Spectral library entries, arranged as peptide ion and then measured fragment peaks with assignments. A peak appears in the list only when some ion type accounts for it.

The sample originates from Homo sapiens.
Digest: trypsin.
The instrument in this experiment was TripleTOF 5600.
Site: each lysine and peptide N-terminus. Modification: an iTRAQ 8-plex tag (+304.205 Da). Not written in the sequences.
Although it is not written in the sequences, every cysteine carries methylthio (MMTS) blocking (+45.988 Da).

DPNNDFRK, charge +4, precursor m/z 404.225
<peaks>
- 392.243 8 (a1)
- 420.240 100 (b1)
- 451.320 72 (y1)
- 590.395 7 (y2-NH3)
- 597.828 8 (y7^2+)
- 754.494 44 (y3)
- 869.515 11 (y4)
- 983.543 8 (y5)
- 1080.584 14 (y6-NH3)
- 1097.602 27 (y6)
</peaks>
P(correct): 99%

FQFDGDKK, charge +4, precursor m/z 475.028
<peaks>
- 101.072 11 (imm Q)
- 305.211 94 (tag ion)
- 424.284 30 (a1)
- 451.315 55 (y1)
- 452.279 100 (b1)
- 499.823 3 (y3^2+)
- 552.349 8 (a2)
- 580.336 64 (b2)
- 585.847 13 (y5^2+)
- 727.412 3 (b3)
- 883.619 16 (y2)
- 1055.662 16 (y4)
- 1317.770 8 (y6)
</peaks>
P(correct): 99%